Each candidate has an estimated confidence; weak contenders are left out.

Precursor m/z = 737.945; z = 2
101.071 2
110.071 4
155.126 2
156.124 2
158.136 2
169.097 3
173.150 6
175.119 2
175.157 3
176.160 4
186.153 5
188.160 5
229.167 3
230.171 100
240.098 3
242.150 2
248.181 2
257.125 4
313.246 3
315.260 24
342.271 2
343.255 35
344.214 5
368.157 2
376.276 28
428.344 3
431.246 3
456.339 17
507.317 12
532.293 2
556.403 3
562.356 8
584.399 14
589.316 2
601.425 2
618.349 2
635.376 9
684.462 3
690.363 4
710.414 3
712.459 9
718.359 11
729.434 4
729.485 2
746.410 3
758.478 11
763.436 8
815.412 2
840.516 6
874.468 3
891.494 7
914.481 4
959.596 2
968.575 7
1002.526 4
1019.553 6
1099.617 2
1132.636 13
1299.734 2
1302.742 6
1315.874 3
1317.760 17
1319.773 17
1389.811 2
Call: [TMT6plex]-ILQQQQMK[TMT6plex] (prob. 99%)
Modifications: a TMT 6/10/11-plex tag on the N-terminus and a TMT 6/10/11-plex tag on K8; Chemical formula: C59[13C]8H117N15[15N]2O17S; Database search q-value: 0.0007; From protein: CREB-binding protein (CREBBP, Q92793); Measured neutral mass: 1473.875 Da; Stretches of unproven order: none
Fragment ions: immonium Q = 101.07; intact tag = 230.17; internal LQ = 242.15; internal QQ = 257.13; a1 = 315.26; b1 = 343.26; y1 = 376.28; a2 = 428.34; b2 = 456.34; y2 = 507.32; a3 = 556.40; b3 = 584.40; y3-NH3 = 618.35; y3 = 635.38; a4 = 684.46; b4 = 712.46; precursor-NH3++ = 729.43; y4-NH3 = 746.41; y4 = 763.44; b5 = 840.52; y5-NH3 = 874.47; y5 = 891.49; b6 = 968.58; y6-NH3 = 1002.53; y6 = 1019.55; b7 = 1099.62; y7 = 1132.64

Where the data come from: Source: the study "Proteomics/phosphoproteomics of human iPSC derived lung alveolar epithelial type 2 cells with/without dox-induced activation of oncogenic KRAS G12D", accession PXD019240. Sample: Homo sapiens. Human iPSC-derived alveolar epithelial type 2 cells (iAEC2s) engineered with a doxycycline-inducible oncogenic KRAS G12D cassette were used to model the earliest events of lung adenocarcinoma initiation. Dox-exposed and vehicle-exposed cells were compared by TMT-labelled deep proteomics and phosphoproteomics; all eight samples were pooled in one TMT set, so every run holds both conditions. Experimental condition: strain: iPSC line with NKX2-1 GFP and SFTPC tdTomato reporters; material: iPSC-derived alveolar epithelial type 2 cells; genotype: doxycycline-inducible KRAS G12D in AAVS1; extract: whole proteome; tmt mix: doxycycline vs vehicle. The sample was digested using trypsin. Data acquired on Q Exactive HF-X. Fragment m/z values are singly charged equivalents where a charge could be assigned, and as recorded otherwise.